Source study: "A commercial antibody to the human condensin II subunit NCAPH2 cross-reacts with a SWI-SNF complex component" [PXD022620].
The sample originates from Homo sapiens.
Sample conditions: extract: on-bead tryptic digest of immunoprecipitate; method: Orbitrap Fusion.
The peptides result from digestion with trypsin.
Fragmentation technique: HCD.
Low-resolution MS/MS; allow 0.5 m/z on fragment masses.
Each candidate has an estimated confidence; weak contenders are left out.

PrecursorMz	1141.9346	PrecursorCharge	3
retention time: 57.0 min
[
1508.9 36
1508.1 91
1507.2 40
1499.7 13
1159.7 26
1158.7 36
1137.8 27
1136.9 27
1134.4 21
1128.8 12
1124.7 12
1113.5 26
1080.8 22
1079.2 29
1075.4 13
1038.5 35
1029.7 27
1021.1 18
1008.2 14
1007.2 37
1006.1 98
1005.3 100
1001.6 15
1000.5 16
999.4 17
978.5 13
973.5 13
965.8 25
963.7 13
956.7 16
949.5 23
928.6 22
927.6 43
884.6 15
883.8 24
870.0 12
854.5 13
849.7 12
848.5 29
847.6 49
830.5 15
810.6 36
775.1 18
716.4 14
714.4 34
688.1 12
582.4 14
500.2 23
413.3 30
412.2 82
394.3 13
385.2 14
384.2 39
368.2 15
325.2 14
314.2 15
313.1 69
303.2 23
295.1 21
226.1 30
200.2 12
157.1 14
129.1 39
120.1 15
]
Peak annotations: 120.1 [immonium F]; 157.1 [a2 or y1-H2O]; 295.1 [b3-H2O]; 313.1 [b3]; 384.2 [a4]; 394.3 [b4-H2O]; 412.2 [b4]; 413.3 [b4+i]; 716.4 [y6-H2O]; 830.5 [y7-NH3]; 847.6 [y7]; 848.5 [y7+i]; 978.5 [b26(3+)]; 1005.3 [b18(2+)]; 1038.5 [b10]; 1124.7 [b20-H2O(2+)]; 1158.7 [y10]; 1159.7 [y10+i]; 1507.2 [y26(2+)]
Interpretation: SPQVPAAQQMLNFPEKNKEKPVDLQNFGLR
Assignment confidence: probable, 90%
Other possibilities: none
Molecular formula: C152H243N43O45S
Calculated monoisotopic mass: 3422.7769 Da
Precursor mass error: +1.5 ppm
Cleavages seen: 7 of 29
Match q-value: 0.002
Protein: SWI/SNF complex subunit SMARCC1 (SMARCC1, Q92922)
Residues: 573-602
Taxon: Homo sapiens
Neutral mass: 3422.782 Da